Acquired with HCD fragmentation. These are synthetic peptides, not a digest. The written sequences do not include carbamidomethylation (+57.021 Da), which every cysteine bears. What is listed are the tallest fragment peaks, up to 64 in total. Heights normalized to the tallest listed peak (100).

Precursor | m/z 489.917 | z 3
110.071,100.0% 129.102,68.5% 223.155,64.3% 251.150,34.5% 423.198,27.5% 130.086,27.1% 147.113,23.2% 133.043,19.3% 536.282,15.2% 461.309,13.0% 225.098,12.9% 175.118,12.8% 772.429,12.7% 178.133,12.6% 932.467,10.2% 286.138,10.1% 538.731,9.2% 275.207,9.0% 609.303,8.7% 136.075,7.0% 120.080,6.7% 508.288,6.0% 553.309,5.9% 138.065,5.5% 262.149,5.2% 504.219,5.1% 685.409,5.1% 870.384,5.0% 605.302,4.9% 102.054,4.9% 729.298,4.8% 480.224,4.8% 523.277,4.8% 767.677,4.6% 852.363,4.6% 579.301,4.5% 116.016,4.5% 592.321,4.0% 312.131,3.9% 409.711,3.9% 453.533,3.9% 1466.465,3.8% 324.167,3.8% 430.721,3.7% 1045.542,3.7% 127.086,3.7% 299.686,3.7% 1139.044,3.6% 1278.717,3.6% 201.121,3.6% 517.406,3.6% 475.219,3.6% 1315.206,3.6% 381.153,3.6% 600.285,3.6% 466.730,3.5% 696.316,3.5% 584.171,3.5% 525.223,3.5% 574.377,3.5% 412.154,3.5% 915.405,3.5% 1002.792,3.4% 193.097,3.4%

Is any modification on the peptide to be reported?
Negative.

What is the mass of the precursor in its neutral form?
Take the m/z, subtract 1.00728, multiply what remains by 3, and you get 1466.729 Da.

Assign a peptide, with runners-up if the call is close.
HIGDLCSSHSVKK - very high

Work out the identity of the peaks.
y_1 at 147.11, y_2 at 275.21, y_4 at 461.31, y_5^2+ at 299.69, y_6 at 685.41, y_7 at 772.43, y_8 at 932.47, y_8^2+ at 466.73, y_9 at 1045.54, y_9^2+ at 523.28, y_11^2+ at 609.30, b_2 at 251.15, b_4 at 423.20, b_5 at 536.28, b_6 at 696.32, b_8 at 870.38, b_9^2+ at 504.22, y_1-H2O at 129.10, y_1-NH3 at 130.09, y_11-H2O^2+ at 600.29, b_8-H2O at 852.36, b_10-H2O^2+ at 538.73, a_2 at 223.16, a_5 at 508.29, internal SH at 225.10, internal IGD at 286.14, internal SSH at 312.13, internal HSV at 324.17, immonium H at 110.07, immonium C(cam) at 133.04

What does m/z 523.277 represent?
The peak at m/z 523.277 belongs to y_9^2+, i.e. the last 9 residues (LCSSHSVKK), charge 2+.

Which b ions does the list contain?
b2, b4, b5, b6, b8 and b9.